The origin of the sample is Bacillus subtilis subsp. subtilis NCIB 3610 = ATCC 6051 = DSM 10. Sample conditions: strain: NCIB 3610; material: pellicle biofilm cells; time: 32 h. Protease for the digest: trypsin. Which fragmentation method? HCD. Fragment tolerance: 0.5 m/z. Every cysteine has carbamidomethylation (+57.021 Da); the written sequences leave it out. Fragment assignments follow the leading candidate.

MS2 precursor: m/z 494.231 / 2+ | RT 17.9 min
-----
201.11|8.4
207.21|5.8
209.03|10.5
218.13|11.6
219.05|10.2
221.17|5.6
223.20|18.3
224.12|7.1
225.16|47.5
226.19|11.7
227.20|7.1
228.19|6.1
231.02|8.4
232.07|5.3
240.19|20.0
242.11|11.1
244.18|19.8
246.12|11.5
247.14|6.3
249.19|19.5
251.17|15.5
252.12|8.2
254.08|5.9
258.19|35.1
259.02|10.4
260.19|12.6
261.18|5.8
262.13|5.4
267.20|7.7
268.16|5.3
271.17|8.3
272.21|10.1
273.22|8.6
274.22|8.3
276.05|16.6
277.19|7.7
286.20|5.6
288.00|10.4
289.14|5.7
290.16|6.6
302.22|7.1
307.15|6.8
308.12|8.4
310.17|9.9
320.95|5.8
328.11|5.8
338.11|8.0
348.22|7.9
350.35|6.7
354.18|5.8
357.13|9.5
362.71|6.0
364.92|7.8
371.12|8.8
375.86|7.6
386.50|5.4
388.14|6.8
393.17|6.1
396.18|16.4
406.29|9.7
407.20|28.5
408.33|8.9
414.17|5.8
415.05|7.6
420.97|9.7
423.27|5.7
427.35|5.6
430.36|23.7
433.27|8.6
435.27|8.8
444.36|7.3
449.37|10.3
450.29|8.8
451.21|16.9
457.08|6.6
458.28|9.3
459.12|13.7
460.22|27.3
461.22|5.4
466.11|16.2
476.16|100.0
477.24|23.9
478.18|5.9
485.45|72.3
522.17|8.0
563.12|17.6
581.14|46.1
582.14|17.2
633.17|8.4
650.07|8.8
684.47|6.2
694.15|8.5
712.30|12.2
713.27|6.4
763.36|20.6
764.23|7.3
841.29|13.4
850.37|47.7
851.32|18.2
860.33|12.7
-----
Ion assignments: 276.05 -> y2 +EK, 407.20 -> y3 +M, 522.17 -> y4 +D, 650.07 -> y5 +Q, 763.36 -> y6 +I, 850.37 -> y7 +S, 225.16 -> b2 +HS, 338.11 -> b3 +I, 466.11 -> b4 +Q, 581.14 -> b5 +D, 712.30 -> b6 +M, 841.29 -> b7 +E, 258.19 -> y2-H2O, 310.17 -> a3, 485.45 -> parent-H2O++, 408.33 -> y3 isotope, 582.14 -> b5 isotope, 713.27 -> b6 isotope, 764.23 -> y6 isotope, 851.32 -> y7 isotope
Peptide matches:
1. HSIQDMEK, probability 99%
Theoretical neutral mass: 986.4491 Da
Intensity explained: 34%
Bond coverage: 7 of 7
From protein: Chromosome partition protein Smc (smc, P51834)
Protein positions: 705-712
Organism: Bacillus subtilis
Residues the ladder does not order: none